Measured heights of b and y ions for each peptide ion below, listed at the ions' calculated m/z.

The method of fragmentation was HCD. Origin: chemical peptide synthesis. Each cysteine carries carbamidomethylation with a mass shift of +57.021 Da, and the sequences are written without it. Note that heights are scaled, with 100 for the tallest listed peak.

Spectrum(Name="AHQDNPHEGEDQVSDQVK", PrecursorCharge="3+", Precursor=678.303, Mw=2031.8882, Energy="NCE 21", ms2=[
    (147.113,12,"y1"),
    (209.103,81,"b2"),
    (337.162,12,"b3"),
    (374.240,9,"y3"),
    (452.189,16,"b4"),
    (465.197,23,"b8^2"),
    (558.229,16,"b10^2"),
    (566.232,9,"b5"),
    (576.299,13,"y5"),
    (615.742,33,"b11^2"),
    (675.367,10,"y6"),
    (679.771,16,"b12^2"),
    (685.813,12,"y12^2"),
    (729.306,21,"b13^2"),
    (734.339,18,"y13^2"),
    (791.361,16,"y14^2"),
    (803.426,11,"y7"),
    (830.335,17,"b15^2"),
    (848.874,29,"y15^2"),
    (894.364,17,"b16^2"),
    (912.903,100,"y16^2"),
    (918.453,9,"y8"),
    (943.899,18,"b17^2"),
    (1104.517,12,"y10"),
    (1233.559,9,"y11")
])

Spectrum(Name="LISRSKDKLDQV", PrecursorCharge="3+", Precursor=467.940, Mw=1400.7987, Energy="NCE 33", ms2=[
    (118.086,18,"y1"),
    (227.175,11,"b2"),
    (246.145,8,"y2"),
    (361.172,3,"y3"),
    (464.782,15,"b8^2"),
    (466.756,5,"y8^2"),
    (578.838,15,"b10^2"),
    (588.323,100,"y10^2"),
    (602.351,5,"y5"),
    (642.867,22,"b11^2"),
    (644.865,63,"y11^2"),
    (685.436,5,"b6"),
    (800.462,6,"b7"),
    (928.557,9,"b8"),
    (932.505,3,"y8")
])

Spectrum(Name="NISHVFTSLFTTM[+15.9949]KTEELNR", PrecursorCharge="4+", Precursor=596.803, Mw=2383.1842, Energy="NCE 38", ms2=[
    (175.119,42,"y1"),
    (228.134,17,"b2"),
    (289.162,15,"y2"),
    (402.246,25,"y3"),
    (445.241,15,"y7^2"),
    (452.225,36,"b4"),
    (518.758,14,"y8^2"),
    (531.289,39,"y4"),
    (551.294,55,"b5"),
    (569.282,31,"y9^2"),
    (619.806,23,"y10^2"),
    (660.331,51,"y5"),
    (693.340,22,"y11^2"),
    (698.362,22,"b6"),
    (699.350,7,"b18^3"),
    (749.882,5,"y12^2"),
    (761.379,100,"y6"),
    (799.410,5,"b7"),
    (886.442,16,"b8"),
    (889.474,64,"y7")
])

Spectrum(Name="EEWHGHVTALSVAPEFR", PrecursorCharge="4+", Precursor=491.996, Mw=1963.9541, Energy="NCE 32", ms2=[
    (175.119,8,"y1"),
    (259.092,2,"b2"),
    (274.645,61,"y4^2"),
    (310.164,5,"y5^2"),
    (322.187,34,"y2"),
    (388.659,2,"b6^2"),
    (438.193,4,"b7^2"),
    (451.230,23,"y3"),
    (488.717,15,"b8^2"),
    (524.236,32,"b9^2"),
    (548.283,100,"y4"),
    (580.778,13,"b10^2"),
    (582.231,1,"b4"),
    (619.320,15,"y5"),
    (624.294,18,"b11^2"),
    (639.252,1,"b5"),
    (673.828,1,"b12^2"),
    (718.388,3,"y6"),
    (776.311,4,"b6"),
    (805.420,1,"y7"),
    (875.379,6,"b7"),
    (976.427,1,"b8"),
    (1047.464,4,"b9"),
    (1160.548,1,"b10"),
    (1247.580,1,"b11")
])

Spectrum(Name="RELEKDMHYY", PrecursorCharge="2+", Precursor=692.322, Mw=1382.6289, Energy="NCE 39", ms2=[
    (182.081,45,"y1"),
    (286.151,10,"b2"),
    (345.145,8,"y2"),
    (386.203,13,"b6^2"),
    (520.253,64,"b8^2"),
    (528.278,30,"b4"),
    (656.373,16,"b5"),
    (771.400,100,"b6"),
    (902.440,17,"b7"),
    (1039.499,7,"b8")
])

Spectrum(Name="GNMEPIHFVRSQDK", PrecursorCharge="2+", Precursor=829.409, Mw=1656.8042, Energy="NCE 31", ms2=[
    (147.113,5,"y1"),
    (172.072,35,"b2"),
    (262.140,6,"y2"),
    (303.112,36,"b3"),
    (432.155,14,"b4"),
    (477.230,8,"y4"),
    (508.767,28,"y8^2"),
    (529.208,6,"b5"),
    (565.309,2,"y9^2"),
    (613.836,100,"y10^2"),
    (633.331,19,"y5"),
    (642.292,7,"b6"),
    (678.357,10,"y11^2"),
    (698.843,7,"b12^2"),
    (732.400,19,"y6"),
    (743.877,14,"y12^2"),
    (756.357,38,"b13^2"),
    (779.350,17,"b7"),
    (879.468,41,"y7"),
    (926.419,9,"b8"),
    (1016.527,44,"y8"),
    (1025.487,8,"b9"),
    (1129.611,9,"y9"),
    (1181.588,5,"b10"),
    (1226.664,84,"y10"),
    (1268.620,2,"b11"),
    (1355.707,9,"y11"),
    (1396.679,3,"b12"),
    (1486.747,2,"y12")
])

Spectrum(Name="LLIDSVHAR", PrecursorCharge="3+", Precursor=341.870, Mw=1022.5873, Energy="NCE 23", ms2=[
    (175.119,3,"y1"),
    (192.111,4,"y3^2"),
    (227.175,20,"b2"),
    (241.645,2,"y4^2"),
    (246.156,5,"y2"),
    (285.161,16,"y5^2"),
    (342.675,29,"y6^2"),
    (383.215,20,"y3"),
    (399.217,100,"y7^2"),
    (455.759,33,"y8^2"),
    (482.283,7,"y4"),
    (569.315,33,"y5"),
    (684.342,73,"y6"),
    (797.426,4,"y7")
])

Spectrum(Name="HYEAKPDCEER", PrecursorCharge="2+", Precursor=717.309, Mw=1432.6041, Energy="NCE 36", ms2=[
    (175.119,27,"y1"),
    (301.130,84,"b2"),
    (304.162,22,"y2"),
    (430.172,16,"b3"),
    (501.209,13,"b4"),
    (501.211,13,"b8^2"),
    (593.235,59,"y4"),
    (648.780,10,"y10^2"),
    (805.315,100,"y6"),
    (841.384,8,"b7"),
    (933.409,19,"y7"),
    (1004.447,50,"y8"),
    (1133.489,72,"y9")
])

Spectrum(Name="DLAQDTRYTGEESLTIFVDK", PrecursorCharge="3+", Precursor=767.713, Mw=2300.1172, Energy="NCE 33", ms2=[
    (147.113,68,"y1"),
    (229.118,100,"b2"),
    (262.140,45,"y2"),
    (300.155,40,"b3"),
    (361.208,14,"y3"),
    (508.277,52,"y4"),
    (621.361,16,"y5"),
    (722.408,57,"y6"),
    (835.492,15,"y7"),
    (879.949,35,"y15^2"),
    (922.524,35,"y8"),
    (937.463,44,"y16^2"),
    (1037.010,42,"y18^2"),
    (1237.631,12,"y11")
])

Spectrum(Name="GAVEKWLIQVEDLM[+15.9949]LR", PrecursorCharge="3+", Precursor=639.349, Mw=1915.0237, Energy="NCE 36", ms2=[
    (129.066,12,"b2"),
    (175.119,22,"y1"),
    (228.134,25,"b3"),
    (274.665,2,"y4^2"),
    (288.203,25,"y2"),
    (357.177,18,"b4"),
    (392.721,6,"b7^2"),
    (435.238,19,"y3"),
    (485.272,15,"b5"),
    (548.323,44,"y4"),
    (663.349,64,"y5"),
    (671.351,40,"b6"),
    (780.434,3,"y12^2"),
    (784.435,100,"b7"),
    (792.392,94,"y6"),
    (891.460,74,"y7"),
    (894.490,3,"y14^2"),
    (897.519,46,"b8"),
    (1019.519,33,"y8"),
    (1025.578,13,"b9"),
    (1132.603,9,"y9"),
    (1245.687,3,"y10")
])

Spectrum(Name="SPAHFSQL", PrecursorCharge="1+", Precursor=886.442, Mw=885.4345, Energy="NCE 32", ms2=[
    (185.092,7,"b2"),
    (256.129,5,"b3"),
    (260.160,4,"y2"),
    (347.193,5,"y3"),
    (393.188,100,"b4"),
    (494.261,9,"y4"),
    (540.257,77,"b5"),
    (627.289,28,"b6"),
    (631.320,53,"y5"),
    (702.357,9,"y6"),
    (755.347,22,"b7"),
    (799.410,9,"y7")
])